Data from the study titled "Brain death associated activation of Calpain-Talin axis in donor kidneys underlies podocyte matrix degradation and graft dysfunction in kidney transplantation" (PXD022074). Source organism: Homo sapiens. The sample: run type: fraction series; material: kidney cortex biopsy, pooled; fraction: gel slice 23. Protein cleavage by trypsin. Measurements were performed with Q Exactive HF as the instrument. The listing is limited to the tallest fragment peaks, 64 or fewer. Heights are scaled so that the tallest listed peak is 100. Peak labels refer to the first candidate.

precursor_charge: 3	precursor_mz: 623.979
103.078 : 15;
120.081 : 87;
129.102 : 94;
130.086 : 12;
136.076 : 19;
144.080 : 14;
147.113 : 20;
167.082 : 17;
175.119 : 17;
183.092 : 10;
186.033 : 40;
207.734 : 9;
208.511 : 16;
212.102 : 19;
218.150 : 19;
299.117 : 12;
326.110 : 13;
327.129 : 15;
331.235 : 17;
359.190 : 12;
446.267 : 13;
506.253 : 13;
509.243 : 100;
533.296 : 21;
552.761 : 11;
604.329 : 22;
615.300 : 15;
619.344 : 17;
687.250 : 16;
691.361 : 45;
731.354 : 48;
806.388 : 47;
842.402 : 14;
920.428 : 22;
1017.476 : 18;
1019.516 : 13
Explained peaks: 147.113: y1 +K; 218.150: y2 +A; 331.235: y3 +I; 446.267: y4 +D; 533.296: y5 +S; 604.329: y6 +A; 691.361: y7 +S; 806.388: y8 +D; 920.428: y9 +N; 1017.476: y10 +P; 509.243: y10(2+); 552.761: y11(2+) +S; 359.190: b3 +TKE; 506.253: b4 +F; 619.344: b5 +L; 129.102: y1-H2O; 130.086: y1-NH3; 212.102: PN internal; 327.129: PND internal; 120.081: F immonium
Interpretation: TKEFLFSPNDSASDIAK 99%
PTMs: none | Molecular formula: C83H128N20O29 | Matched intensity: 68% | Bond coverage: 14 of 16 | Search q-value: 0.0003 | Taxon: Homo sapiens